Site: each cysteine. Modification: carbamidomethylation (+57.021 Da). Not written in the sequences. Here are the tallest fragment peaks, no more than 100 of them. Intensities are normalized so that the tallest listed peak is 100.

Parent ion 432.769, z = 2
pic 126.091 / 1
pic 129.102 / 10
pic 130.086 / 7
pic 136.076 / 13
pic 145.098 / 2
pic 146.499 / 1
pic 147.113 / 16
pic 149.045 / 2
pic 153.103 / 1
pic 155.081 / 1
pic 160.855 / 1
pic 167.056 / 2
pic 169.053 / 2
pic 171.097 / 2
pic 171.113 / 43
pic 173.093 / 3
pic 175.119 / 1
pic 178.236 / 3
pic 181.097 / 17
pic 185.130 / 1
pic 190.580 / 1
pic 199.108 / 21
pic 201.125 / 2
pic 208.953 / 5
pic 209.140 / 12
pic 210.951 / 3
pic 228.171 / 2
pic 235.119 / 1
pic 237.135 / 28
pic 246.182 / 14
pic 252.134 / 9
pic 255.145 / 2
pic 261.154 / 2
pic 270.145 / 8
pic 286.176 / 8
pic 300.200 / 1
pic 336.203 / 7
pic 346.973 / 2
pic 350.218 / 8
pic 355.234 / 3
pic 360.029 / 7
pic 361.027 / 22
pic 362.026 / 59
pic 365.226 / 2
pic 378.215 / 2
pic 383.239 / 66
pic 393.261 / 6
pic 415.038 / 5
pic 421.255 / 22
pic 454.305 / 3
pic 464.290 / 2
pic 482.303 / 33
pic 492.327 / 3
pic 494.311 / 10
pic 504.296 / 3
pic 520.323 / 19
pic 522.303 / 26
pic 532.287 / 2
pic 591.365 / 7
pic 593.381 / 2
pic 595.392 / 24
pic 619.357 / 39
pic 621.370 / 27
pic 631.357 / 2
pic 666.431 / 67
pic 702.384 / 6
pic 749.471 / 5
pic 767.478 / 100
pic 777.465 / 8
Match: PTALVHVK [high]
PTMs: none
Monoisotopic mass: 863.5229 Da
Share of listed intensity explained: 69%
Bonds covered: 6 of 7
Precursor neutral mass: 863.523 Da
What each peak is:
ion	m/z
y1	147.11
y2	246.18
y3	383.24
y5	595.39
y6	666.43
y7	767.48
b2	199.11
b3	270.15
b5	482.30
b6	619.36
y1-H2O	129.10
y1-NH3	130.09
y2-H2O	228.17
y7-H2O	749.47
b2-H2O	181.10
b3-H2O	252.13
b5-H2O	464.29
a2	171.11
a5	454.31
a6	591.37
internal-TA-CO	145.10
internal-TA-H2O	155.08
internal-TA	173.09
internal-AL	185.13
internal-VH-CO	209.14
internal-VH	237.14
internal-TAL	286.18
internal-VHV	336.20
internal-LVH	350.22
internal-ALVH	421.26

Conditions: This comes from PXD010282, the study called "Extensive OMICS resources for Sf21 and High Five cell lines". The study covers Spodoptera frugiperda and Trichoplusia ni. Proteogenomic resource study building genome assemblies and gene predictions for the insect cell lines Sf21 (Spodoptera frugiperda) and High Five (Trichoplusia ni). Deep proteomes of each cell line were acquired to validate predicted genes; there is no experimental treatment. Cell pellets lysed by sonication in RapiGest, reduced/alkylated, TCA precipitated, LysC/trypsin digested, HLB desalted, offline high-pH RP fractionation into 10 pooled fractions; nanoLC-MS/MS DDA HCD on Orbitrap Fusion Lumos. Sample details: strain: High Five; material: cells; extract: tryptic peptides, high pH reversed-phase prefractionated; method: MaxQuant Andromeda peak list, HCD FTMS. Proteolytic enzyme: trypsin. Note that fragments of known charge are reported as if singly charged.